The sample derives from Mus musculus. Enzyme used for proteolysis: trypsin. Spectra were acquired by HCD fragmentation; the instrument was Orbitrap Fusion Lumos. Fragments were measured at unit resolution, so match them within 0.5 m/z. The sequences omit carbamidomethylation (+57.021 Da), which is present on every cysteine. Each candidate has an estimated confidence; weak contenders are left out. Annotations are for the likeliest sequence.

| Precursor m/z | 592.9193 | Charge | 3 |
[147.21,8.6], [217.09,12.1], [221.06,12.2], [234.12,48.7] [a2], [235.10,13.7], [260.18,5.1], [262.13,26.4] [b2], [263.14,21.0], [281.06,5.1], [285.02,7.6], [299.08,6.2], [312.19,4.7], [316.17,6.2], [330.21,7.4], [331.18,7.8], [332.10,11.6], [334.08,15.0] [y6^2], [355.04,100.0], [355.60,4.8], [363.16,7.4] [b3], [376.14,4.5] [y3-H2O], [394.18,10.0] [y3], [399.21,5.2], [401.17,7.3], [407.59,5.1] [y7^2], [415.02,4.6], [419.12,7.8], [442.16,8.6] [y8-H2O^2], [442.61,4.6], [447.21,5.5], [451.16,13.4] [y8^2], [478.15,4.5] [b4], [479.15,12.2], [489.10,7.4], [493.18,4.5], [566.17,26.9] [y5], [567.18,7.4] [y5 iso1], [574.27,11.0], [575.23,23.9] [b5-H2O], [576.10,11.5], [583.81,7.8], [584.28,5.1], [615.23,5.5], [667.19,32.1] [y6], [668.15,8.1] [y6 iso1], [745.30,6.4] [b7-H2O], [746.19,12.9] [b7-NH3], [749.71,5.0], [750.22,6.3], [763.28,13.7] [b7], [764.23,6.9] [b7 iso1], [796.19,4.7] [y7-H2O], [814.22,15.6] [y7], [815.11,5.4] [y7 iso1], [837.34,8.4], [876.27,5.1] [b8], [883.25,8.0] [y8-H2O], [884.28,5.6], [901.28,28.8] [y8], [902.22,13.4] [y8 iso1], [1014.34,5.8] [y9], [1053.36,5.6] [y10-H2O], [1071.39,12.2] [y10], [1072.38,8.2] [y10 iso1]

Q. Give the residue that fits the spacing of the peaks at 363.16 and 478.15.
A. Observed 114.99, residue mass 115.03, matched to aspartate (D).

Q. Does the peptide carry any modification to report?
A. Yes, it bears oxidation on M10.

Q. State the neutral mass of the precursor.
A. From (m/z − 1.00728) × 3 we get 1775.736 Da.

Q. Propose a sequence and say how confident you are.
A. NFTDDLGLSM(ox)TGDSCK
Confidence: 0.99

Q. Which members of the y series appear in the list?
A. y3, y5, y6, y7, y8, y9 and y10.

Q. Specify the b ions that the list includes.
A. b2, b3, b4, b7 and b8.

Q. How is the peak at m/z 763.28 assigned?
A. The peak at m/z 763.28 comes from b7, that is, the first 7 residues (NFTDDLG), charge 1+.

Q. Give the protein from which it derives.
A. TP53-binding protein 1 (Tp53bp1, P70399), residues 499 to 514; the same sequence is also encoded elsewhere (other genes: 1).